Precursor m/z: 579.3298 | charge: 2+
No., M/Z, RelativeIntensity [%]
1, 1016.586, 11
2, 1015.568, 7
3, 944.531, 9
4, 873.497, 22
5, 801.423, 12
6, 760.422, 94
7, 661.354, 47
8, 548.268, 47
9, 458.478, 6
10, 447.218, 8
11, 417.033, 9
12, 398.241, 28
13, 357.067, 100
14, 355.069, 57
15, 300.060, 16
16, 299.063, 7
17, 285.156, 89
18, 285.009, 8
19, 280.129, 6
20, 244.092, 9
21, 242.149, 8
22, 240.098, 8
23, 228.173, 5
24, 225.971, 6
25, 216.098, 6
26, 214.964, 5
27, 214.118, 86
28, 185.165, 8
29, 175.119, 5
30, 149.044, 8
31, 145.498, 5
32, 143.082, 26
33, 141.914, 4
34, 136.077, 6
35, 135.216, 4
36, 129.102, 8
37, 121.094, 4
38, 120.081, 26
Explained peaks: 129.102 [y1-H2O], 143.082 [b1], 214.118 [b2], 216.098 [int(NE-CO)], 244.092 [int(NE)], 285.156 [b3], 398.241 [b4], 447.218 [y4], 548.268 [y5], 661.354 [y6], 760.422 [y7], 873.497 [y8], 944.531 [y9], 1015.568 [y10]
Interpretation: [Carbamyl]-VAAIVITGNEK 90%
Mods: carbamylation on the N-terminus | Elemental formula: C50H88N14O17 | Theoretical neutral mass: 1156.6452 Da | Share of listed intensity explained: 59% | Cleavages seen: 7 of 10 | Protein match: Probable enoyl-CoA hydratase, mitochondrial (LOC113492184, A0A7E5VAL7) | Residues whose order the peaks leave open: G8-K11

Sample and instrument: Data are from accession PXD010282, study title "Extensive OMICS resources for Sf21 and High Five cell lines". The study's record names Spodoptera frugiperda and Trichoplusia ni. Sample details: strain: High Five; material: cells; extract: tryptic peptides, high pH reversed-phase prefractionated; method: MaxQuant Andromeda peak list, HCD FTMS. Protein cleavage by trypsin. Fragments with a clear isotope pattern were recalculated as singly charged ions.